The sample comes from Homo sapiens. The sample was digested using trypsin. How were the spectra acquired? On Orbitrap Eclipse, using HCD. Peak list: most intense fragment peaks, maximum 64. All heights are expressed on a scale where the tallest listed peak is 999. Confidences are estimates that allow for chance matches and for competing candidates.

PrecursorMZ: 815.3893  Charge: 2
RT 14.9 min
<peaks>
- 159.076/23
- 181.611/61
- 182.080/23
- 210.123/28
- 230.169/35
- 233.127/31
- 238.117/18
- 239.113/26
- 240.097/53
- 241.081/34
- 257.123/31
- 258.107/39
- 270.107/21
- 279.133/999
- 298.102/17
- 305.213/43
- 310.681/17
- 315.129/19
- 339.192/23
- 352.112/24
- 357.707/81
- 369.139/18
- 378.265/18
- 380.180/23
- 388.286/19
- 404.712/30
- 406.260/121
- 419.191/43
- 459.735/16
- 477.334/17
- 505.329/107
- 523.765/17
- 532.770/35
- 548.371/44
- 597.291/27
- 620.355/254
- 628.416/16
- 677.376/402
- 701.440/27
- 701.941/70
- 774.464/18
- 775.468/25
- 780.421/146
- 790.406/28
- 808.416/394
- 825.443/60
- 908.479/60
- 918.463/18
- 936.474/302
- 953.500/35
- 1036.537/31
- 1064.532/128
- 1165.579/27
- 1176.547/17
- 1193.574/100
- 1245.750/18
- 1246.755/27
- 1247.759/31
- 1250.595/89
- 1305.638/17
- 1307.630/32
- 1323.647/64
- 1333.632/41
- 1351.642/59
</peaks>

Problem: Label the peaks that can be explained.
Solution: [(182.080, "y_1"), (279.133, "y_2"), (380.180, "y_3"), (406.260, "b_1"), (505.329, "b_2"), (620.355, "b_3"), (677.376, "b_4"), (808.416, "b_5"), (936.474, "b_6"), (1064.532, "b_7"), (1193.574, "b_8"), (1250.595, "b_9"), (1351.642, "b_10"), (419.191, "y_4-H2O"), (790.406, "b_5-H2O"), (918.463, "b_6-H2O"), (1176.547, "b_8-NH3"), (1333.632, "b_10-H2O"), (378.265, "a_1"), (477.334, "a_2"), (780.421, "a_5"), (908.479, "a_6"), (1036.537, "a_7"), (1165.579, "a_8"), (1323.647, "a_10"), (159.076, "internal-GT"), (240.097, "internal-QE-H2O"), (257.123, "internal-QQ"), (258.107, "internal-QE"), (315.129, "internal-QEG"), (305.213, "intact tag")]

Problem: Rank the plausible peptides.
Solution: {"(tmtpro)-TVDGMQQEGTPY": "very strong"}

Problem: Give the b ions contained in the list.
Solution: b1, b2, b3, b4, b5, b6, b7, b8, b9 and b10.

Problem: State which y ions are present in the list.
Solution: y1, y2 and y3.

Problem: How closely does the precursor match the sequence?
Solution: Computed m/z 815.3911, giving -2.2 ppm error.

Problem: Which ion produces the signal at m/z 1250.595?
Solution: Identity of m/z 1250.595: b_9 - the first 9 residues (TVDGMQQEG), charge 1+.